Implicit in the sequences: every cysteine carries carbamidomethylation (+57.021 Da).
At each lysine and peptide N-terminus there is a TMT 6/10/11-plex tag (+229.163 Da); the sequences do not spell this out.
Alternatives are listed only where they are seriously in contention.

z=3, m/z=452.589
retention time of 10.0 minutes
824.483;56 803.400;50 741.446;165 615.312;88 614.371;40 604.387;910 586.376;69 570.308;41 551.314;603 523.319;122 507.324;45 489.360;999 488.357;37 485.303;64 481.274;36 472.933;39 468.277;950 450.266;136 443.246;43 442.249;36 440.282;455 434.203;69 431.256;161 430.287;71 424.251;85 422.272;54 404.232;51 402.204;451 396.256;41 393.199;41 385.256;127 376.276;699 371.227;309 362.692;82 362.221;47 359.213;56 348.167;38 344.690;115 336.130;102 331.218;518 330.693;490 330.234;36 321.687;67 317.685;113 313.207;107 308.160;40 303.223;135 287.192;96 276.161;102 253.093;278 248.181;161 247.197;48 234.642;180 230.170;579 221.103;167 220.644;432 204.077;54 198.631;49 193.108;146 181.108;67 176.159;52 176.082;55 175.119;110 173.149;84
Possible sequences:
1. THM(+15.99)HDLK: 0.99
Mods: oxidation on M3
Calculated mass: 1354.7433 Da
Cleavages seen: 6 of 6
Precursor neutral mass: 1354.745 Da
Fragment ions: cleaved tag = 230.170 | b2++ = 234.642 | HD internal = 253.093 | a1 = 303.223 | b3++ = 308.160 | b1 = 331.218 | y4-H2O++ = 362.221 | y4++ = 371.227 | y1 = 376.276 | parent-CH4SO+++ = 431.256 | b5++ = 434.203 | a2 = 440.282 | b2-H2O = 450.266 | b2 = 468.277 | y2 = 489.360 | b3-CH4SO = 551.314 | y3-H2O = 586.376 | y3 = 604.387 | b3 = 615.312 | y4 = 741.446 | b5-CH4SO = 803.400 | y5-CH4SO = 824.483

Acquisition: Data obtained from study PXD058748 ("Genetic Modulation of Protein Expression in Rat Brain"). The sample under study is from Rattus norvegicus. The sample: material: whole brain. Digestion: trypsin. Precursors were fragmented using HCD; instrument: Orbitrap Fusion.